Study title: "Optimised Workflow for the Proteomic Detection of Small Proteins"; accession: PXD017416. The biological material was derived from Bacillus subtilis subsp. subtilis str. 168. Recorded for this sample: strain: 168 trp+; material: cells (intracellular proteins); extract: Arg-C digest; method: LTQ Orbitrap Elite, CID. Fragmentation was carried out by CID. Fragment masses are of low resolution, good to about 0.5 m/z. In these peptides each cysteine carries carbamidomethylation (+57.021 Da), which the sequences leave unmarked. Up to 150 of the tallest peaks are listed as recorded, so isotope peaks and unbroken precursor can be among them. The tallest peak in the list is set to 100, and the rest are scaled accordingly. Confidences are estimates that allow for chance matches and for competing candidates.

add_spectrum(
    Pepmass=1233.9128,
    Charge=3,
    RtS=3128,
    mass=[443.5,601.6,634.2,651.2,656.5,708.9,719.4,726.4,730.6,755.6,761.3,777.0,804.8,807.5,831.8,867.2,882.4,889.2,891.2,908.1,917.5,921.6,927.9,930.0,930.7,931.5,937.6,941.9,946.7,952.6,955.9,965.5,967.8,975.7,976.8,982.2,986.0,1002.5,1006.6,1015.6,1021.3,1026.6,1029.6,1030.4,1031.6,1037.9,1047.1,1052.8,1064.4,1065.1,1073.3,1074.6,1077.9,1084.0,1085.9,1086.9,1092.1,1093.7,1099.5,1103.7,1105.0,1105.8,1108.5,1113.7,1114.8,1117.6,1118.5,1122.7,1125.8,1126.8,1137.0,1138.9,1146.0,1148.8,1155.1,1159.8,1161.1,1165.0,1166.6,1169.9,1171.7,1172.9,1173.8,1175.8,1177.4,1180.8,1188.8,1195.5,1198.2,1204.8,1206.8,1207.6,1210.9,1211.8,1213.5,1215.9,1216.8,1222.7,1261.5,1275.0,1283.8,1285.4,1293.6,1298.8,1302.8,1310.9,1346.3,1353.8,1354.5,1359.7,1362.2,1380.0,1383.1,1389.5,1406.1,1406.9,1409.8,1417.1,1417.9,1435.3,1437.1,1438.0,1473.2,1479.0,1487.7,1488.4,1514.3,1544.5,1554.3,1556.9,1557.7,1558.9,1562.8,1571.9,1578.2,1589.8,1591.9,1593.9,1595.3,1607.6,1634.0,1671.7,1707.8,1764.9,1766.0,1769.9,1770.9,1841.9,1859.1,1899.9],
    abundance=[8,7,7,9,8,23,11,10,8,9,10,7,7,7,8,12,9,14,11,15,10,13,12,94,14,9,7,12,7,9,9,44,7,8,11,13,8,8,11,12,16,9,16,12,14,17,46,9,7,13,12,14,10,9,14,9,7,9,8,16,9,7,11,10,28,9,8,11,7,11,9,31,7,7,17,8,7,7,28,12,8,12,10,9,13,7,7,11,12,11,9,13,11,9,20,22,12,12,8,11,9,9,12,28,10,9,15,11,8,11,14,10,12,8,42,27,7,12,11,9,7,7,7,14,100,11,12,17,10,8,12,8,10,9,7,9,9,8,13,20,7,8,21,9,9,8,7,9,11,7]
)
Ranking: no confident match